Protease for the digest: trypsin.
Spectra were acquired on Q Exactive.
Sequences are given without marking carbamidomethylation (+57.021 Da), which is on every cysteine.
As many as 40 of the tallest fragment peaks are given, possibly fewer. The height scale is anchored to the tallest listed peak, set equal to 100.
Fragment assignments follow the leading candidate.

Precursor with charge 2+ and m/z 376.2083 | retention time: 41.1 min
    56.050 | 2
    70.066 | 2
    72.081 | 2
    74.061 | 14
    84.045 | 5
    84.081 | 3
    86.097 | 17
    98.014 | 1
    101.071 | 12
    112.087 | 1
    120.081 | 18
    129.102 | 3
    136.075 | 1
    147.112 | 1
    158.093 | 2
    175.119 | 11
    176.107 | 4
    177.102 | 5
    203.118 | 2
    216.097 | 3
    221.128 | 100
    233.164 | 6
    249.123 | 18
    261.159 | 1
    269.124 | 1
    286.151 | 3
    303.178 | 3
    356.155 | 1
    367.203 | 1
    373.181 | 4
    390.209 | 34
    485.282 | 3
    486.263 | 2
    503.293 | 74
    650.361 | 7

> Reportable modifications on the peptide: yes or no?
No reportable modification.

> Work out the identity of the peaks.
175.119 [y1 +R]; 390.209 [y4 +GAS]; 503.293 [y5 +L]; 650.361 [y6 +F]; 249.123 [b2 +TF]; 158.093 [y1-NH3]; 373.181 [y4-NH3]; 485.282 [y5-H2O]; 486.263 [y5-NH3]; 74.061 [a1]; 221.128 [a2]; 367.203 [p-H2O++]; 216.097 [int(GAS)]; 233.164 [int(FL-CO)]; 261.159 [int(FL)]; 86.097 [imm. L/I]; 112.087 [imm. R-NH3]; 120.081 [imm. F]

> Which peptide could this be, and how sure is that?
1. TFLGASR [probable]
2. TFGASIR [outside chance]
More than one peptide fits the precursor and some of the fragments.